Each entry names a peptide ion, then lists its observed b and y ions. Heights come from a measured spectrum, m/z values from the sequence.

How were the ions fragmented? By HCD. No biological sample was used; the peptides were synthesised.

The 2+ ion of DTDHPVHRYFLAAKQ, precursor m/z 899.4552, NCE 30
147.076: 11 (y1)
275.171: 31 (y2)
346.208: 18 (y3)
417.246: 12 (y4)
469.168: 43 (b4)
530.330: 5 (y5)
566.221: 4 (b5)
634.794: 17 (b10++)
691.336: 31 (b11++)
726.855: 45 (b12++)
733.904: 72 (y12++)
762.373: 45 (b13++)
791.418: 4 (y13++)
802.348: 8 (b7)
826.421: 100 (b14++)
841.942: 19 (y14++)
996.562: 11 (y8)
1133.621: 14 (y9)
1232.690: 6 (y10)
1268.581: 12 (b10)
1329.743: 56 (y11)
1381.665: 10 (b11)
1452.702: 9 (b12)
1523.739: 12 (b13)

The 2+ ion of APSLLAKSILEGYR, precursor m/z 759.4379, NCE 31
169.097: 14 (b2)
175.119: 9 (y1)
256.129: 22 (b3)
338.182: 2 (y2)
341.218: 17 (b7++)
369.213: 28 (b4)
395.204: 22 (y3)
482.297: 31 (b5)
518.793: 4 (y9++)
524.246: 9 (y4)
553.334: 23 (b6)
575.335: 7 (y10++)
631.877: 14 (y11++)
637.330: 17 (y5)
675.393: 14 (y12++)
681.429: 9 (b7)
723.919: 44 (y13++)
750.414: 46 (y6)
768.461: 6 (b8)
837.446: 78 (y7)
881.545: 4 (b9)
965.541: 62 (y8)
994.630: 3 (b10)
1036.579: 100 (y9)
1123.672: 5 (b11)
1149.663: 45 (y10)
1262.747: 5 (y11)
1343.757: 2 (b13)
1349.779: 20 (y12)

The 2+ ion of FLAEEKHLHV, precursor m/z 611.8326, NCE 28
255.145: 35 (y2)
261.160: 44 (b2)
332.197: 13 (b3)
368.229: 8 (y3)
446.238: 3 (y7++)
461.239: 4 (b4)
481.756: 55 (y8++)
505.288: 15 (y4)
538.298: 29 (y9++)
553.293: 33 (b9++)
590.282: 3 (b5)
633.383: 13 (y5)
762.426: 19 (y6)
891.468: 25 (y7)
962.505: 100 (y8)
968.520: 26 (b8)
1075.589: 6 (y9)

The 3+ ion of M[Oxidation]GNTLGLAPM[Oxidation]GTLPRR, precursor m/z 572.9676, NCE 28
175.119: 3 (y1)
205.064: 15 (b2)
214.640: 1 (y3++)
319.107: 10 (b3)
350.217: 1 (y6++)
420.155: 9 (b4)
428.273: 1 (y3)
472.261: 13 (y8++)
507.779: 16 (y9++)
533.239: 3 (b5)
564.321: 12 (y10++)
590.260: 1 (b6)
592.832: 100 (y11++)
649.374: 43 (y12++)
699.898: 35 (y13++)
756.919: 15 (y14++)
785.430: 13 (y15++)
943.514: 1 (y8)

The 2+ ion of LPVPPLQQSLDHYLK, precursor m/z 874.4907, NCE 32
147.113: 4 (y1)
211.144: 29 (b2)
260.197: 5 (y2)
310.213: 6 (b3)
407.265: 3 (b4)
423.260: 5 (y3)
560.319: 10 (y4)
663.364: 4 (b12++)
671.362: 8 (y11++)
675.346: 2 (y5)
719.888: 100 (y12++)
744.896: 1 (b13++)
769.422: 2 (y13++)
801.438: 1 (b14++)
875.462: 4 (y7)
1003.521: 2 (y8)
1131.579: 2 (y9)
1188.662: 2 (b11)
1244.663: 3 (y10)
1325.721: 2 (b12)
1341.716: 12 (y11)
1438.769: 25 (y12)
1537.837: 3 (y13)

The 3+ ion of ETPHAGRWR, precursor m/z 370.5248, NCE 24
175.119: 5 (y1)
231.098: 2 (b2)
287.664: 6 (y4++)
323.183: 25 (y5++)
391.712: 32 (y6++)
440.238: 100 (y7++)
490.762: 4 (y8++)
574.321: 1 (y4)
645.358: 4 (y5)

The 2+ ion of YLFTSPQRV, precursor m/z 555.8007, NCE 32
274.187: 1 (y2)
277.155: 30 (b2)
293.669: 1 (y5++)
344.193: 1 (y6++)
402.246: 1 (y3)
424.223: 2 (b3)
499.299: 25 (y4)
525.271: 1 (b4)
586.331: 30 (y5)
687.378: 49 (y6)
834.447: 100 (y7)
947.531: 9 (y8)

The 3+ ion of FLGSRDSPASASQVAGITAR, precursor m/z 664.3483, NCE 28
175.119: 6 (y1)
246.156: 2 (y2)
261.160: 7 (b2)
281.161: 1 (b5++)
347.204: 12 (y3)
408.240: 1 (y8++)
460.288: 6 (y4)
466.235: 4 (b9++)
509.751: 8 (b10++)
517.309: 54 (y5)
545.270: 13 (b11++)
588.346: 100 (y6)
588.786: 14 (b12++)
614.836: 2 (y13++)
652.815: 11 (b13++)
658.352: 8 (y14++)
687.415: 50 (y7)
702.349: 15 (b14++)
763.373: 9 (b7)
815.473: 18 (y8)
865.943: 16 (y18++)
902.505: 18 (y9)
922.485: 2 (y19++)
931.463: 14 (b9)
973.543: 5 (y10)
1018.495: 9 (b10)
1060.575: 2 (y11)
1089.532: 12 (b11)
1176.564: 7 (b12)
1304.623: 5 (b13)

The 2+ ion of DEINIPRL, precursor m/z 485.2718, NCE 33
132.102: 4 (y1)
245.077: 57 (b2)
288.203: 3 (y2)
358.161: 6 (b3)
363.237: 1 (y6++)
385.256: 55 (y3)
472.204: 3 (b4)
498.340: 24 (y4)
585.288: 1 (b5)
612.383: 100 (y5)
725.467: 45 (y6)
854.509: 1 (y7)

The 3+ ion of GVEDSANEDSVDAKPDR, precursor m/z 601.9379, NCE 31
157.097: 79 (b2)
175.119: 29 (y1)
286.140: 14 (b3)
290.146: 3 (y2)
293.669: 6 (y5++)
351.182: 5 (y6++)
387.199: 100 (y3)
401.167: 5 (b4)
444.233: 14 (y8++)
488.199: 6 (b5)
501.746: 25 (y9++)
515.294: 20 (y4)
566.267: 40 (y10++)
586.331: 44 (y5)
623.289: 83 (y11++)
658.807: 47 (y12++)
701.358: 37 (y6)
702.323: 76 (y13++)
759.837: 67 (y14++)
800.426: 9 (y7)
815.347: 31 (b16++)
824.358: 79 (y15++)
887.458: 25 (y8)
1002.485: 41 (y9)
1131.528: 13 (y10)
1245.571: 13 (y11)

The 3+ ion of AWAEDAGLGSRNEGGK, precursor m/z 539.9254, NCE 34
147.113: 8 (y1)
204.134: 5 (y2)
258.124: 38 (b2)
261.156: 11 (y3)
329.161: 2 (b3)
390.198: 2 (y4)
402.702: 5 (y8++)
459.244: 4 (y9++)
487.754: 13 (y10++)
504.241: 2 (y5)
523.273: 36 (y11++)
580.786: 29 (y12++)
645.308: 29 (y13++)
660.342: 2 (y6)
680.826: 100 (y14++)
747.374: 5 (y7)
773.866: 2 (y15++)
804.396: 31 (y8)
917.480: 9 (y9)
974.501: 18 (y10)
1045.538: 6 (y11)
1160.565: 8 (y12)

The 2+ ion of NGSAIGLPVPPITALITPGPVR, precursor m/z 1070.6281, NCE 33
172.072: 3 (b2)
175.119: 3 (y1)
259.104: 4 (b3)
330.141: 13 (b4)
443.225: 5 (b5)
500.246: 14 (b6)
525.314: 9 (y5)
613.330: 9 (b7)
626.362: 7 (y6)
666.406: 38 (y13++)
809.452: 3 (b9)
923.567: 2 (y9)
1024.615: 4 (y10)
1331.805: 68 (y13)
1430.873: 5 (y14)
1527.926: 100 (y15)
1698.031: 12 (y17)

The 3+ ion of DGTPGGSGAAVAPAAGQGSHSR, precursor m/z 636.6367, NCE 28
173.056: 7 (b2)
175.119: 1 (y1)
243.625: 1 (y4++)
262.151: 3 (y2)
272.135: 1 (y5++)
274.103: 31 (b3)
336.165: 2 (y6++)
364.675: 5 (y7++)
371.156: 1 (b4)
399.210: 3 (y3)
400.194: 6 (y8++)
428.178: 2 (b5)
435.712: 1 (y9++)
484.239: 69 (y10++)
486.242: 2 (y4)
519.757: 25 (y11++)
543.263: 12 (y5)
569.292: 9 (y12++)
572.231: 1 (b7)
604.810: 9 (y13++)
640.329: 6 (y14++)
668.839: 10 (y15++)
671.322: 4 (y6)
712.355: 6 (y16++)
728.343: 17 (y7)
740.866: 10 (y17++)
769.377: 20 (y18++)
771.327: 1 (b10)
799.381: 8 (y8)
817.903: 100 (y19++)
870.395: 6 (b11)
870.418: 6 (y9)
941.432: 1 (b12)
967.470: 36 (y10)
1038.508: 12 (y11)
1137.576: 3 (y12)
1208.613: 2 (y13)